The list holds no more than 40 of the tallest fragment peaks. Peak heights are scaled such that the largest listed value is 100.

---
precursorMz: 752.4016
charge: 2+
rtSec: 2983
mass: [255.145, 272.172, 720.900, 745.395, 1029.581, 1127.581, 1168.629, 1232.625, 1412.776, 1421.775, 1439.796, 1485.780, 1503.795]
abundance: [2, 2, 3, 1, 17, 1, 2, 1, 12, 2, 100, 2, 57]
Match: M[Oxidation]VIDSRNSSILPR
Reliability: 0.60
Fragment matches: y2-NH3 (255.145) | y2 (272.172) | y9 (1029.581) | y10-NH3 (1127.581) | b11-CH4SO (1168.629) | b11 (1232.625) | parent (1503.795)

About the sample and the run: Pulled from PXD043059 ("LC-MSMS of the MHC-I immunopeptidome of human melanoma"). The sample was obtained from Homo sapiens. Recorded for this sample: extract: MHC class I immunoprecipitated peptides. Which protease was used? None; the peptides were measured undigested. The instrument was orbitrap.